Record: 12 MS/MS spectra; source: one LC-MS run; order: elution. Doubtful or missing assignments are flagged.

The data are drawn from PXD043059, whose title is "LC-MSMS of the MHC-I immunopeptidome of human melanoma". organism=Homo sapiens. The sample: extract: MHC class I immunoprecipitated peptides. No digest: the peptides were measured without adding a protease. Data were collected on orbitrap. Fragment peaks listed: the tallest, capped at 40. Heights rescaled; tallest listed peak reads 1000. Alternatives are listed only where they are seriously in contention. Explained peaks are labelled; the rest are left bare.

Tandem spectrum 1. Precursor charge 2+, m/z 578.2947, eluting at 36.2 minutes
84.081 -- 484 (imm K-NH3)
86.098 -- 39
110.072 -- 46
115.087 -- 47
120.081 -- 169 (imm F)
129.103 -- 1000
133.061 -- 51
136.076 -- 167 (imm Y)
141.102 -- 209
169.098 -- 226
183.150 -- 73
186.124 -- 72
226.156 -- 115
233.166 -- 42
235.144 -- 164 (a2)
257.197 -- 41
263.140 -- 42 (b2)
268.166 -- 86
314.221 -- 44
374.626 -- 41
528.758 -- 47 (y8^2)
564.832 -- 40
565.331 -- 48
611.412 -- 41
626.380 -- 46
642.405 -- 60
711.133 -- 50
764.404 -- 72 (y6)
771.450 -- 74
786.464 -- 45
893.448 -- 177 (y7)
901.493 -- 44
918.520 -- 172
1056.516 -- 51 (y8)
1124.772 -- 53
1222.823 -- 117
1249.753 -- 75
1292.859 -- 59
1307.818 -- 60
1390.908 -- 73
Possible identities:
1. VYENAREKF (confidence 90%)
Elemental formula: C52H78N14O16
Source protein: Integrator complex subunit 8 (INTS8, Q75QN2)
Order not fixed by the main ion series: N4-F9

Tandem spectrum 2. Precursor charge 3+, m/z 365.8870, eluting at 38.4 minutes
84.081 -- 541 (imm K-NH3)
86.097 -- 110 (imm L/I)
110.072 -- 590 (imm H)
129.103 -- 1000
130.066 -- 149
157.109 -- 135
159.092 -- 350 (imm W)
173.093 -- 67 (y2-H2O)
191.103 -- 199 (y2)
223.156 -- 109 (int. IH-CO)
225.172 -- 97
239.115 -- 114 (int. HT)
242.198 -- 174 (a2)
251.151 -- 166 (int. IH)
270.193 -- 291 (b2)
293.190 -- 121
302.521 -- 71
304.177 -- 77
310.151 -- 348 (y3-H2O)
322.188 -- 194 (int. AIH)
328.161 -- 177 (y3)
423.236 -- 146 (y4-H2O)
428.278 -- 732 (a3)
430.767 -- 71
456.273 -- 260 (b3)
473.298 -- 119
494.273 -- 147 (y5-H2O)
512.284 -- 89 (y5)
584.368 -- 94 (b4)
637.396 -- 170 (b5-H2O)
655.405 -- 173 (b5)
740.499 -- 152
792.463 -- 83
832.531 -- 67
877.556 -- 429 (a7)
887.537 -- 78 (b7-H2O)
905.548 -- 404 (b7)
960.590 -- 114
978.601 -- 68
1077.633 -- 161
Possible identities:
1. RLWKAIHTA (confidence 99%)
Elemental formula: C51H82N16O11
Source protein: Transducin beta-like protein 3 (TBL3, Q12788)
Order not fixed by the main ion series: R1-L2, T8-A9

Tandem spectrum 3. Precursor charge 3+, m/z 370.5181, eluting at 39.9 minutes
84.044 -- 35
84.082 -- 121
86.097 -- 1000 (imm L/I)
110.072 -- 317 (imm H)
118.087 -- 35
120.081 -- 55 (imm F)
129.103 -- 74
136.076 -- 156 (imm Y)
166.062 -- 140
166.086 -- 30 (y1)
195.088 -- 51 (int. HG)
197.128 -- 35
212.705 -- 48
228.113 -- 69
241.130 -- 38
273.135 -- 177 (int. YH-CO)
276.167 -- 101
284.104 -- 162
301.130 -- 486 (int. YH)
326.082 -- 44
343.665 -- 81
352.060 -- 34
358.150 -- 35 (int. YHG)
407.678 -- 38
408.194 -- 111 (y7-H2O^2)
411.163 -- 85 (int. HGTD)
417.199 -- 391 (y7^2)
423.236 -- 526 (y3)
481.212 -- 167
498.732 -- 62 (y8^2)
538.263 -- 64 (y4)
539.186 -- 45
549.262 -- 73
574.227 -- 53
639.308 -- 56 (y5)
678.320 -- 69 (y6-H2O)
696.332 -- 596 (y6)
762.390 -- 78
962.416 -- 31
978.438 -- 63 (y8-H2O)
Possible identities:
1. IYHGTDTRF (confidence 99%)
Elemental formula: C50H72N14O15
Source protein: Fibronectin type III domain-containing protein 3B (FNDC3B, Q53EP0)
Order not fixed by the main ion series: T7-R8

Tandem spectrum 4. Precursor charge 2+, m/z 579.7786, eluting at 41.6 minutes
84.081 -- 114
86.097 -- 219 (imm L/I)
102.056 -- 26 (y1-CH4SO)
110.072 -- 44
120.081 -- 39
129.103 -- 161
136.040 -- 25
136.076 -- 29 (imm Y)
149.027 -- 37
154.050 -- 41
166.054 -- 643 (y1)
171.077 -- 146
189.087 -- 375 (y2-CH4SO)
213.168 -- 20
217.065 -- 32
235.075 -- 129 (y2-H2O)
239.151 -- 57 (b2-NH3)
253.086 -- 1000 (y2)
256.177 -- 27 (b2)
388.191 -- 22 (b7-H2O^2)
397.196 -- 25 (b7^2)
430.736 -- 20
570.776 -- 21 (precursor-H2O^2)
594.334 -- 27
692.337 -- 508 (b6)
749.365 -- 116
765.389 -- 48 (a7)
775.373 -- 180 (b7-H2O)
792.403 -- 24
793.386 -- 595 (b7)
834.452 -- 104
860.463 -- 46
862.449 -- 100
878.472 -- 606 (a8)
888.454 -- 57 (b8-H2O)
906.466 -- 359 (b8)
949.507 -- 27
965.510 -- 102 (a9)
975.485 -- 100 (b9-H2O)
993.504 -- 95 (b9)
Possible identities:
1. VRYTGDTISM(ox) (confidence 99%)
Elemental formula: C48H79N13O18S
Source protein: Pre-mRNA-splicing factor SLU7 (SLU7, O95391)
Order not fixed by the main ion series: V1-R2, Y3-D6

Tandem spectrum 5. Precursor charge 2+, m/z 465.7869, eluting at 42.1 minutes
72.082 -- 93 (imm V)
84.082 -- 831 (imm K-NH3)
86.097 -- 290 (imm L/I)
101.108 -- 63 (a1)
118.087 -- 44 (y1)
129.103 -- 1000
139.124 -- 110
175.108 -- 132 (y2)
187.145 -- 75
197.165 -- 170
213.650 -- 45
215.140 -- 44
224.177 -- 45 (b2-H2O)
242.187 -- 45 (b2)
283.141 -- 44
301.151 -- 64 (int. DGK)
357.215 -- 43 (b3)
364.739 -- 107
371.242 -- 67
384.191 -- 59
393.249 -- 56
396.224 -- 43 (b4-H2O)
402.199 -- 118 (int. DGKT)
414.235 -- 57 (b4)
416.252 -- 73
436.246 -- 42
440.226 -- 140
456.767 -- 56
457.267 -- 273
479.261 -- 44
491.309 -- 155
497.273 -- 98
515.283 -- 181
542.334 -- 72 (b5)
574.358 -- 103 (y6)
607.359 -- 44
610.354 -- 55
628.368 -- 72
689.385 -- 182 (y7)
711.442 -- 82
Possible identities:
1. KIDGKTIGV (confidence 99%)
Elemental formula: C41H75N11O13
Source protein: RNA-binding protein 5 (RBM5, P52756)
Order not fixed by the main ion series: K1-I2, T6-I7

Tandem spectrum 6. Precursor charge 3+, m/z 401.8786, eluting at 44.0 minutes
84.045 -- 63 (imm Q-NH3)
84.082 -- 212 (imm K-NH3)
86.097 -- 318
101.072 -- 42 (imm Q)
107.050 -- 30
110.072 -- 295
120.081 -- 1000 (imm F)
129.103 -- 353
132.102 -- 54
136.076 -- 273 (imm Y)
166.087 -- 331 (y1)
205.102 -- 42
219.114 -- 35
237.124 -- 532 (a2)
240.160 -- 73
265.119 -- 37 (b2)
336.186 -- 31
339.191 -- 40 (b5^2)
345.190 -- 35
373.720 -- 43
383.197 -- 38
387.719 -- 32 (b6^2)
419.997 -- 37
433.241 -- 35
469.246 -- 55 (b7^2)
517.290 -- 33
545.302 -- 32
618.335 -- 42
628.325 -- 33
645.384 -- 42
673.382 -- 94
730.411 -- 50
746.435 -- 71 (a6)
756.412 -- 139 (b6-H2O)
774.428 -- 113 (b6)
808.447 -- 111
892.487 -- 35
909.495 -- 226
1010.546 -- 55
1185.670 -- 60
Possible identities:
1. TYKQRPYTF (confidence 99%)
Elemental formula: C57H82N14O15
Source protein: WD and tetratricopeptide repeats protein 1 (WDTC1, Q8N5D0)
Order not fixed by the main ion series: T1-Y2, K3-R5

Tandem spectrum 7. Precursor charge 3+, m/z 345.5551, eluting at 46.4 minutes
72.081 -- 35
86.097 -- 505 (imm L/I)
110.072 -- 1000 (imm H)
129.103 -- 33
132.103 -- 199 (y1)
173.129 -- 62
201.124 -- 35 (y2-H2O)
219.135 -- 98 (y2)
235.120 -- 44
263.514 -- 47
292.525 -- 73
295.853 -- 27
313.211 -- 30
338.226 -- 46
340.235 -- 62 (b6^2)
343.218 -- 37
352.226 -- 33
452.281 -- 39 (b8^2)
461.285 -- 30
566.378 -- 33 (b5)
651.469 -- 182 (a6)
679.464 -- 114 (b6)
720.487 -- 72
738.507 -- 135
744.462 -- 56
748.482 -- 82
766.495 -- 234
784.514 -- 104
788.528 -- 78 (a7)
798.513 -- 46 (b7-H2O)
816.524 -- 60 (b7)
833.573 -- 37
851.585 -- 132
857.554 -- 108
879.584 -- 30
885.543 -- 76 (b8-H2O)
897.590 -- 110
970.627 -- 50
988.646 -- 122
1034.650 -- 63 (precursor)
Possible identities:
1. KRPAILHSL (confidence 99%)
Elemental formula: C47H83N15O11
Order not fixed by the main ion series: K1-I5

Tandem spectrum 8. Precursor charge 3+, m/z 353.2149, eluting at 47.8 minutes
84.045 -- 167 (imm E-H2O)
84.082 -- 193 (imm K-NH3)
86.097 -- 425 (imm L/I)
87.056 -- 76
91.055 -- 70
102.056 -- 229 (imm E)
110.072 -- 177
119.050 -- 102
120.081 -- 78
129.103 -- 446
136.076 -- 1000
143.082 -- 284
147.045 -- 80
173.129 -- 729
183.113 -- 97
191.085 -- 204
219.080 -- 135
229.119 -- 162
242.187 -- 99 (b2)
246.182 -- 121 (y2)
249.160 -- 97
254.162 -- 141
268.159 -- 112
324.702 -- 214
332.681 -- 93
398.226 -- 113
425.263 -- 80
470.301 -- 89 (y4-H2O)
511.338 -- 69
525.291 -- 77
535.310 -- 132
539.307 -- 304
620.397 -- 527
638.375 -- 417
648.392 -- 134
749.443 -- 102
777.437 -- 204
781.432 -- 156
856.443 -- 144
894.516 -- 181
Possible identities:
1. KLQEAEIKV (confidence 80%)
2. KISGSPEIKV (confidence 5%)

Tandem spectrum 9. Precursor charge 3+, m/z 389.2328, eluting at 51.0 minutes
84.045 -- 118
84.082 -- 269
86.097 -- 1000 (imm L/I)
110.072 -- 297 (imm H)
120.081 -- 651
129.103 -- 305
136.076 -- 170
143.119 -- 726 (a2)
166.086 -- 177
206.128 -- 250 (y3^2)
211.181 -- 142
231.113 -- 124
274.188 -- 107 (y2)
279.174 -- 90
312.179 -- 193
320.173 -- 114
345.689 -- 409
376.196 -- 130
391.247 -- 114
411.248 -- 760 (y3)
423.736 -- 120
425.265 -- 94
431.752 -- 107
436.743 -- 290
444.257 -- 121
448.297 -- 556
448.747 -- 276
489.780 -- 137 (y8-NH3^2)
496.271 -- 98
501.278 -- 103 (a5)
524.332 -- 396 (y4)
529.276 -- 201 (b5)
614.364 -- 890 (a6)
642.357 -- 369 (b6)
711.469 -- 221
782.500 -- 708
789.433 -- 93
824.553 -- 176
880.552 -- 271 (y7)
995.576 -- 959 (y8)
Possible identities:
1. GLDRSLLHRV (confidence 99%)
Elemental formula: C50H88N18O14
Source protein: NAD(+) hydrolase SARM1 (SARM1, Q6SZW1)
Order not fixed by the main ion series: G1-L2, R4-S5, R9-V10

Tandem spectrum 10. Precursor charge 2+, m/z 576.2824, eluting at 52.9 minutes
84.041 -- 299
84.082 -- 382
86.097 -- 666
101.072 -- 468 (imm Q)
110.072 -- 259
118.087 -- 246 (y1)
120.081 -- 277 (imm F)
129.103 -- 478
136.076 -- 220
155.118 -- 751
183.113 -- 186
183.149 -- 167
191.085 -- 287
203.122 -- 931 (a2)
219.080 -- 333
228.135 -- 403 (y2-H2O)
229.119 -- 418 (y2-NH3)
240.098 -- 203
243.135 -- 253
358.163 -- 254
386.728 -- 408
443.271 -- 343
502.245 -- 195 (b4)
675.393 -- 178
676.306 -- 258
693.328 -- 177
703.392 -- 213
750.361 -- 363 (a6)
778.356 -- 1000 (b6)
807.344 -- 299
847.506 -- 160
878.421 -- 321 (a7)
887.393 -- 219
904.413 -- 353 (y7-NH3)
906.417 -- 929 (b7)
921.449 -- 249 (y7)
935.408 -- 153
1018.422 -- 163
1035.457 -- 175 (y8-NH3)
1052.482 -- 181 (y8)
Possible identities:
1. VMDRFEQQV (confidence 99%)
Elemental formula: C49H78N14O16S
Source protein: Charged multivesicular body protein 1a (CHMP1A, Q9HD42)
Order not fixed by the main ion series: D3-R4, F5-E6

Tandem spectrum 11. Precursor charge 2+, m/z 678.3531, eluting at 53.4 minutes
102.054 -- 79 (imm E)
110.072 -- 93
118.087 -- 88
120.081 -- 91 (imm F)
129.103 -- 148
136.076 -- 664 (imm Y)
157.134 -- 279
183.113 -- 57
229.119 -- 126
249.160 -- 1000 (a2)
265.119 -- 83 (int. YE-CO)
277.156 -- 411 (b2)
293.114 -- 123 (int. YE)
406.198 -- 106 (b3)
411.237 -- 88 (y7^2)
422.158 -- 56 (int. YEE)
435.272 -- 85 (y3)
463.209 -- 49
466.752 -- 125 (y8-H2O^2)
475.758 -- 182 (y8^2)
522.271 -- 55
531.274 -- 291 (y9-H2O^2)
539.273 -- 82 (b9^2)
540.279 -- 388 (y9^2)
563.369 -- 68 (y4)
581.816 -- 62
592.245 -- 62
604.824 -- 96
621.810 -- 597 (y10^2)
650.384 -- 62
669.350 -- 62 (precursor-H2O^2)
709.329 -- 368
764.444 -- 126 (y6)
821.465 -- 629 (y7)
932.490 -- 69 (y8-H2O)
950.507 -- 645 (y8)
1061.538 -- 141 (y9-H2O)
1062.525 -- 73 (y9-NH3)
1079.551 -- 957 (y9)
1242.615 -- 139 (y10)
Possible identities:
1. LYEEGSNKRLF (confidence 99%)
Elemental formula: C61H94N16O19
Source protein: Proteasome subunit alpha type-3 (PSMA3, P25788)
Order not fixed by the main ion series: S6-N7, L10-F11

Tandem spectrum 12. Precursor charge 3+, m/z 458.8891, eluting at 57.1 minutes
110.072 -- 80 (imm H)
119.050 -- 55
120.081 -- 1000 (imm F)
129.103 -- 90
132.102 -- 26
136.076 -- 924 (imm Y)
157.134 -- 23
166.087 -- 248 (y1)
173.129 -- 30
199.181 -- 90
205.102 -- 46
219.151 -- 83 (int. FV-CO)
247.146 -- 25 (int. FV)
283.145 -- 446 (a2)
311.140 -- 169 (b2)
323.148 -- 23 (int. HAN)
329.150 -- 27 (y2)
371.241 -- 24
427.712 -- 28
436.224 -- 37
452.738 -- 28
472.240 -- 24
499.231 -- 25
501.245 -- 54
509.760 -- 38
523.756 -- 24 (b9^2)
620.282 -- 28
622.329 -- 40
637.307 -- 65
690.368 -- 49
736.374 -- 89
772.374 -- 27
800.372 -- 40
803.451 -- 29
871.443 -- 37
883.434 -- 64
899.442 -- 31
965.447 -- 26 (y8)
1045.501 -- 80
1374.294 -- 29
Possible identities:
1. YFVGKEHANYF (confidence 90%)
Elemental formula: C67H87N15O17
Source protein: Signal-induced proliferation-associated 1-like protein 3 (SIPA1L3, O60292)
Order not fixed by the main ion series: Y1-F2, G4-N9